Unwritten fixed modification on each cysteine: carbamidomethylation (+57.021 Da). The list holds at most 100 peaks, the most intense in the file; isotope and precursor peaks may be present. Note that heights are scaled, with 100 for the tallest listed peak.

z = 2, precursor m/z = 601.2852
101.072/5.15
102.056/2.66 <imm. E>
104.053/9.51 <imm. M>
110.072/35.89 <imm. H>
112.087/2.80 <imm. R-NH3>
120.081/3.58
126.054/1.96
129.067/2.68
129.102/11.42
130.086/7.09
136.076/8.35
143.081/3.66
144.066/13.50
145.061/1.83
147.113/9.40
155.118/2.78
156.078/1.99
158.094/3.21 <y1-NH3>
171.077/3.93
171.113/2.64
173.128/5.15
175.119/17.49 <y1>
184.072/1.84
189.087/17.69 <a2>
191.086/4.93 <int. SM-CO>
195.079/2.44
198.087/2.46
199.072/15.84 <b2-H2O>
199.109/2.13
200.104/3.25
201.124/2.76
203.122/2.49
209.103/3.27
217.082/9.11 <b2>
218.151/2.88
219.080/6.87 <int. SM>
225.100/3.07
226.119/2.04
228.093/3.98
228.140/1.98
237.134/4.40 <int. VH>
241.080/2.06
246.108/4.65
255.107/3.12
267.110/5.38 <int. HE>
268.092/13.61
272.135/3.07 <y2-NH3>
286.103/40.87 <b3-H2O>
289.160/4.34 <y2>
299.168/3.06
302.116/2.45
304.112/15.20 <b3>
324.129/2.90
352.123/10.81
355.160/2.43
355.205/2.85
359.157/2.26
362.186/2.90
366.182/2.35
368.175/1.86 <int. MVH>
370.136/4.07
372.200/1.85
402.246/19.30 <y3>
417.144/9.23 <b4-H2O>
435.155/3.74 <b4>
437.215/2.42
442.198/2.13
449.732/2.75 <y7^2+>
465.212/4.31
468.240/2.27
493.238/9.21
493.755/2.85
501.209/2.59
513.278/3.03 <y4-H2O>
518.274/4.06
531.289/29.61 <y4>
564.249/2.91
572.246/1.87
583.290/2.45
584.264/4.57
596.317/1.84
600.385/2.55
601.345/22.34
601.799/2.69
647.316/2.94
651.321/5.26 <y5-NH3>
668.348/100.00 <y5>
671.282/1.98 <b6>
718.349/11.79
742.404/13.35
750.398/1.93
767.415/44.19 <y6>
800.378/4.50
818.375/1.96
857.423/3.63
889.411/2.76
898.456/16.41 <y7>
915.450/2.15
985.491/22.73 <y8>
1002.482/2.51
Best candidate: DTSMVHELNR - very strong, 99%
Modifications: none
Molecular formula: C48H80N16O18S
Calculated monoisotopic mass: 1200.5557 Da
Error: +0.1 ppm
Intensity explained: 61%
Cleavages seen: 8 of 9
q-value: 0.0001
Order not fixed by the main ion series: D1-T2

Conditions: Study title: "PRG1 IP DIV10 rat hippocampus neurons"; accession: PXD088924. Sample from Rattus norvegicus. Conditions of this sample: material: primary hippocampal neurons, immunoprecipitate; time: 10 days in vitro. The proteins underwent trypsin digestion. Acquisition instrument: Q Exactive HF-X. Note that fragments of known charge are reported as if singly charged.